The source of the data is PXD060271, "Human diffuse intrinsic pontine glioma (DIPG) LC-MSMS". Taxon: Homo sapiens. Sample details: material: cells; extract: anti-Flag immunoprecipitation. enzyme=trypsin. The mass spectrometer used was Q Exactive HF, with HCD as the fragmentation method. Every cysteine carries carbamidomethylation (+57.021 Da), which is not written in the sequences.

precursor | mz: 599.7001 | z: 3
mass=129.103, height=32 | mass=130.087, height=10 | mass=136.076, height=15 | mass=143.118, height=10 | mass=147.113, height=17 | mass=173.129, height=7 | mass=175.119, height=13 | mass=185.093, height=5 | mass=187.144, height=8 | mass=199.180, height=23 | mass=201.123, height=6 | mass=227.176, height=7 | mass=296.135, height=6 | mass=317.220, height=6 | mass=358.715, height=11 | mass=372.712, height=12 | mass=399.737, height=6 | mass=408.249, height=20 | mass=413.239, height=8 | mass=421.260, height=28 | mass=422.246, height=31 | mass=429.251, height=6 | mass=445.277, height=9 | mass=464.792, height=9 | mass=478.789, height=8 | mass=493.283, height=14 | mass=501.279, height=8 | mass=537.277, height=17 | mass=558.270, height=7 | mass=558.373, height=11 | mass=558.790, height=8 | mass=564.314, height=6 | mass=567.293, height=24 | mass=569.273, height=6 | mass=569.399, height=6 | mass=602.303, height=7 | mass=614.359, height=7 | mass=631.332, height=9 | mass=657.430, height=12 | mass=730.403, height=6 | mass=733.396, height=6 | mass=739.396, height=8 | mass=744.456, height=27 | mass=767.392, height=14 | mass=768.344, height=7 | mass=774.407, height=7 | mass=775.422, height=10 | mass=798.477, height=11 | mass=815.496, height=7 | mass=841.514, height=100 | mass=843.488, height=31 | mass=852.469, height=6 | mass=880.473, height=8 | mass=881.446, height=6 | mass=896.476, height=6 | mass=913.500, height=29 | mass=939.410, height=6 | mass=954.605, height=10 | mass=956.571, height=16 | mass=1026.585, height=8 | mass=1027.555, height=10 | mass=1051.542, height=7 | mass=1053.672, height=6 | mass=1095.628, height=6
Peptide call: LKDHHLVIPSVLQGLK (almost certain)
Modifications: none; Formula: C83H141N23O21; Theoretical neutral mass: 1796.0672 Da; Precursor mass error: +6.2 ppm; Share of listed intensity explained: 46%; Bond coverage: 9 of 15; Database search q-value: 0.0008; Source protein: MMS19 nucleotide excision repair protein homolog (MMS19, Q96T76); Residues: 99-114; Species: Homo sapiens; Order not shown by the fragments: L1-H5, V11-L12, G14-L15
Annotation:
147.113	y1
317.220	y3
445.277	y4
657.430	y6
744.456	y7
841.514	y8
421.260	y8++
954.605	y9
1053.672	y10
631.332	b5
372.712	b6++
843.488	b7
422.246	b7++
956.571	b8
478.789	b8++
129.103	y1-H2O
130.087	y1-NH3
413.239	b7-H2O++
185.093	internal PS